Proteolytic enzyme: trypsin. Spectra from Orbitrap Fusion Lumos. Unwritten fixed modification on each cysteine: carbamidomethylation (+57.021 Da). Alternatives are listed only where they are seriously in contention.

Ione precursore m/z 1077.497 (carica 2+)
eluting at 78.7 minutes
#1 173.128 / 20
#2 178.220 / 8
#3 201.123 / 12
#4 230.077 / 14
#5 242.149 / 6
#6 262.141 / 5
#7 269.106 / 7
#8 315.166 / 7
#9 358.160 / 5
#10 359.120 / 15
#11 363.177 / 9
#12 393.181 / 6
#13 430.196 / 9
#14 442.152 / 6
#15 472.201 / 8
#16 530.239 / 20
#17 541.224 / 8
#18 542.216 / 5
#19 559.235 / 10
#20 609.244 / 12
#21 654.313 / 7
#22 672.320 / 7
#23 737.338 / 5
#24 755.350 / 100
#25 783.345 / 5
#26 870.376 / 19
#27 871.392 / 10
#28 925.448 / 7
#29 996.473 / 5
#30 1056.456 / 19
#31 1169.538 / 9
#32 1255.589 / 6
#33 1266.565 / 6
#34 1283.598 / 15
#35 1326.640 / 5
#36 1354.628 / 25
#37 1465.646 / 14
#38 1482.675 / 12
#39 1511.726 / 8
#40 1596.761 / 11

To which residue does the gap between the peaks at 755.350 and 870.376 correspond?
The gap equals 115.026 and corresponds to aspartate (D), which has a residue mass of 115.027.

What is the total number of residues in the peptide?
18 residues long.

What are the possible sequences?
TVNDELQANIWDPQHMDK
How sure: 99%
Alternative assignments: none

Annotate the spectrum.
y2 (262.141); y3 (393.181); y4 (530.239); y6 (755.350); y7 (870.376); y8 (1056.456); y9 (1169.538); y11 (1354.628); y12 (1482.675); b2 (201.123); b3 (315.166); b4 (430.196); b5 (559.235); b6 (672.320); y6-H2O (737.338); y10-NH3 (1266.565); y12-NH3 (1465.646); b5-H2O (541.224); b6-H2O (654.313); b7-NH3 (783.345); a2 (173.128); internal ND (230.077); internal LQ (242.149); internal HM (269.106); internal DEL (358.160); internal NDE (359.120); internal PQH (363.177); internal NDEL (472.201); internal PQHMD (609.244)

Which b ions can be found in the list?
b2, b3, b4, b5 and b6.

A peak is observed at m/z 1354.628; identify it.
m/z 1354.628 is y11: the last 11 residues (ANIWDPQHMDK), charge 1+.

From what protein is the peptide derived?
Protein EFR3 homolog B (EFR3B, Q9Y2G0), residues 178 to 195.

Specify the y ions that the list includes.
y2, y3, y4, y6, y7, y8, y9, y11 and y12.